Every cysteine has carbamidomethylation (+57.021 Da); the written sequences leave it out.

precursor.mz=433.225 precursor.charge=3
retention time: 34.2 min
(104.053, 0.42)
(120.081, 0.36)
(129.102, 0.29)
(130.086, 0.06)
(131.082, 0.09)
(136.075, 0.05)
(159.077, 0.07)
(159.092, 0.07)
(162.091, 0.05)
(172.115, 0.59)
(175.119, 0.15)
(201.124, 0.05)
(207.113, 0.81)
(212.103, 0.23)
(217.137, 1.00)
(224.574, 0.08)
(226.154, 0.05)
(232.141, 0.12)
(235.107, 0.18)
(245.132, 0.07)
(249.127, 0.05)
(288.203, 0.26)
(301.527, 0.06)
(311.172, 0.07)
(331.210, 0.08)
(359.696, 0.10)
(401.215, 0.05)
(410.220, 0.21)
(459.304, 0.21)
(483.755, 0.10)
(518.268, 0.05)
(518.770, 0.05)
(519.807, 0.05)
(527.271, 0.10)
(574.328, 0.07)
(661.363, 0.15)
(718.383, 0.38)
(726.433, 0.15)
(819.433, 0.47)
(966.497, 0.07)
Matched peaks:
- y1, 175.119
- y2, 232.141
- y3, 331.210
- y4, 459.304
- y5, 574.328
- y6, 661.363
- y7, 718.383
- y7++, 359.696
- y8, 819.433
- y8++, 410.220
- y9, 966.497
- y9++, 483.755
- y10++, 527.271
- b2, 245.132
- y8-H2O++, 401.215
- y10-H2O++, 518.268
- a2, 217.137
- int TG-CO, 131.082
- int TG, 159.077
- int IS, 201.124
- int SF-CO, 207.113
- int SF, 235.107
- M immonium, 104.053
- F immonium, 120.081
- y10-H2O++ 13C, 518.770
Proposed peptide: MISFTGSDKVGR [99%]
Calculated mass: 1296.6496 Da
Bonds covered: 10 of 11
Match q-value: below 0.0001
Measured neutral mass: 1296.653 Da

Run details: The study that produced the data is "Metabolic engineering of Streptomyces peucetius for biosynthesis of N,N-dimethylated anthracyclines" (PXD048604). Biological source: Streptomyces peucetius subsp. caesius. The protein sample was treated with trypsin for digestion. Fragmentation by HCD; spectra measured on Q Exactive HF.